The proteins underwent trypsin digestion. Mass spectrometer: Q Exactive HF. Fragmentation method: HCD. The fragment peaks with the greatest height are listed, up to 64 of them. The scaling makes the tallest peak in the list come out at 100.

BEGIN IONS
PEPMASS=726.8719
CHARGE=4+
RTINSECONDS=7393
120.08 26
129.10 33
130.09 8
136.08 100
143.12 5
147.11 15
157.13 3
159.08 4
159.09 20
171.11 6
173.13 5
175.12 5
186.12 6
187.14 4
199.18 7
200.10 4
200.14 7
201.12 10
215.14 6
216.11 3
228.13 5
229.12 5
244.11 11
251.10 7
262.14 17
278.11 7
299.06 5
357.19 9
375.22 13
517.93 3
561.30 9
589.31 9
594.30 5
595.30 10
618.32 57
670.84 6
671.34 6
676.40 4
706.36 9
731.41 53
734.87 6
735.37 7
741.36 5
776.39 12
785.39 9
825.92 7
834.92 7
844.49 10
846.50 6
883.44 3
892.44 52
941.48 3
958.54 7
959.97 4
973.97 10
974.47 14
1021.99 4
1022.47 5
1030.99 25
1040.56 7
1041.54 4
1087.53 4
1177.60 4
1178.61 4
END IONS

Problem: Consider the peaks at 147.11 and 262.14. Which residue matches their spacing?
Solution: The gap is 115.03, which matches aspartate (D), residue mass 115.03.

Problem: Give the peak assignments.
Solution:
| m/z | ion |
|---|---|
| 120.08 | b3-H2O^2 |
| 129.10 | y1-H2O |
| 130.09 | y1-NH3 |
| 136.08 | immonium Y |
| 143.12 | internal IG-CO |
| 147.11 | y1 |
| 159.08 | internal GT |
| 159.09 | immonium W |
| 171.11 | internal IG |
| 173.13 | internal SL-CO |
| 186.12 | b2 |
| 200.14 | internal KA |
| 201.12 | internal SL |
| 216.11 | internal GW-CO |
| 228.13 | internal NI |
| 229.12 | internal LD |
| 244.11 | internal GW |
| 262.14 | y2 |
| 278.11 | internal YN |
| 357.19 | internal IGW |
| 375.22 | y3 |
| 561.30 | y4 |
| 589.31 | b11^2 |
| 594.30 | b6 |
| 595.30 | b17^3 |
| 618.32 | y5 |
| 670.84 | b12^2 |
| 671.34 | b12^2 M+1 |
| 706.36 | b13^2 |
| 731.41 | y6 |
| 734.87 | b14^2 |
| 735.37 | b14^2 M+1 |
| 741.36 | b7 |
| 776.39 | b15-H2O^2 |
| 785.39 | b15^2 |
| 825.92 | b16-H2O^2 |
| 834.92 | b16^2 |
| 844.49 | y7 |
| 883.44 | y23^3 |
| 892.44 | b17^2 |
| 941.48 | b9 |
| 958.54 | y8 |
| 973.97 | b18^2 |
| 974.47 | b18^2 M+1 |
| 1021.99 | b19-H2O^2 |
| 1022.47 | b19-NH3^2 |
| 1030.99 | b19^2 |
| 1040.56 | b10 |
| 1087.53 | b20^2 |
| 1177.60 | b11 |
| 1178.61 | b11 M+1 |

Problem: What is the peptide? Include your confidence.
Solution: GKAEAHFSLVHYAGTVDYNIIGWLDK, 0.99

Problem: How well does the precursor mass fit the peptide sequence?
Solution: Error -0.7 ppm vs. calculated m/z 726.8724.

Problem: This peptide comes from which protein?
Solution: Myosin-4 (Myh4, Q5SX39), residues 574 to 599.